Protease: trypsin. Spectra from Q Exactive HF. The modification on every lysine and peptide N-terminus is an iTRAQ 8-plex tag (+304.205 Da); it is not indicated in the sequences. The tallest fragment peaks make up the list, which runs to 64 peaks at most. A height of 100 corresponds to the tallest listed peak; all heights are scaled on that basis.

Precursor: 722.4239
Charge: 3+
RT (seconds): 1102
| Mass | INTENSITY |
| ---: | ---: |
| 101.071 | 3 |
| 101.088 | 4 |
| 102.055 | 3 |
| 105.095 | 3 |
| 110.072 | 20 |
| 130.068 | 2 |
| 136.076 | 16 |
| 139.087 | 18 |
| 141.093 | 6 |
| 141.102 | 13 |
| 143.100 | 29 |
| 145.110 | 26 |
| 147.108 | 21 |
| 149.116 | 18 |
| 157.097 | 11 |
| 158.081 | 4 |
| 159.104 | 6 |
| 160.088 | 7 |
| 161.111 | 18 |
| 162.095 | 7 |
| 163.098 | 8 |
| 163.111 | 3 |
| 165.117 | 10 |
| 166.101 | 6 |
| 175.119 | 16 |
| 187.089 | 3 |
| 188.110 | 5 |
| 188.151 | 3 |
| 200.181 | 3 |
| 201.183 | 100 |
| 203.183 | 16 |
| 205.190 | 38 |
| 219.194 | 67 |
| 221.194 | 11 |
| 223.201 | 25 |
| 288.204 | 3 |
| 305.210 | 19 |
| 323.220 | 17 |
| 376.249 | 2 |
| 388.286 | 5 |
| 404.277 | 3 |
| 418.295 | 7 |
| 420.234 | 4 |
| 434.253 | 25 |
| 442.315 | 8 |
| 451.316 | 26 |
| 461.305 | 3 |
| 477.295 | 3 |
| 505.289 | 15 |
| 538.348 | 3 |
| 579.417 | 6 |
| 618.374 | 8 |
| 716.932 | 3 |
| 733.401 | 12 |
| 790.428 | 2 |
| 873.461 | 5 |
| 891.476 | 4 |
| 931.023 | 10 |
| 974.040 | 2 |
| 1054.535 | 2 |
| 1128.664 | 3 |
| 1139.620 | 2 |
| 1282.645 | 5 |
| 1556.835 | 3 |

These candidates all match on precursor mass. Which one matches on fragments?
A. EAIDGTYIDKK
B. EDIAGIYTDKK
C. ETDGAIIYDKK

Chosen: A (EAIDGTYIDKK). Matched b and y ion counts: 11 for A, 7 for B and 5 for C.

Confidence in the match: secure
Fragment ions: 102.055: E immonium, 136.076: Y immonium, 305.210: tag ion, 434.253: b1, 442.315: y2^2, 451.316: y1, 477.295: a2, 505.289: b2, 618.374: b3, 716.932: y7^2, 733.401: b4, 790.428: b5, 873.461: b6-H2O, 891.476: b6, 1054.535: b7, 1282.645: b9